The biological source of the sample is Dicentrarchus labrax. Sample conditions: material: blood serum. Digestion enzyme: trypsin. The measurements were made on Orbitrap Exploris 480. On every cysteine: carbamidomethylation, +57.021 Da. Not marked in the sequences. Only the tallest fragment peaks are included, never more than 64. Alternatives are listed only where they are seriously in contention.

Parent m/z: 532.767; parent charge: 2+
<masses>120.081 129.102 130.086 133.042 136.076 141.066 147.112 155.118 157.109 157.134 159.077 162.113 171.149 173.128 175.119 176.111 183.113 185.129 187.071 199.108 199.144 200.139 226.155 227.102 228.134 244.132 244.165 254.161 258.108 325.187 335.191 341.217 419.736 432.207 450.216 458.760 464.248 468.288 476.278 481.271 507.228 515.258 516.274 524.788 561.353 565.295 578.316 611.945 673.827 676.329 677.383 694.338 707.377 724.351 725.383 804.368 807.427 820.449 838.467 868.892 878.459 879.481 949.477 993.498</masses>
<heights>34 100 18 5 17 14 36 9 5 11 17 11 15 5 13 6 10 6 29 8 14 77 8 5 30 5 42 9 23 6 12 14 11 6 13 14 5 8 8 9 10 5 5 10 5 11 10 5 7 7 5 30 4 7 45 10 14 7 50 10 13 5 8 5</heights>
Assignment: ADALETGYPK
Confidence: confident, 99%
Modified residues: none; Calculated monoisotopic mass: 1063.5186 Da; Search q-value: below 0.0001; Taxon: Dicentrarchus labrax; Observed mass: 1063.519 Da
Fragment ions: 129.102 = y1-18, 130.086 = y1-17, 136.076 = imm(Y), 147.112 = y1, 159.077 = a2, 187.071 = b2, 226.155 = y2-18, 244.165 = y2, 258.108 = b3, 464.248 = y4, 565.295 = y5, 676.329 = y6-18, 694.338 = y6, 807.427 = y7, 878.459 = y8
Probable second peptide in the scan: NLLFKDSTK/2 at m/z 533.30, with 228.134 = b2, 335.191 = y3, 341.217 = b3, 450.216 = y4, 578.316 = y5, 725.383 = y6, 838.467 = y7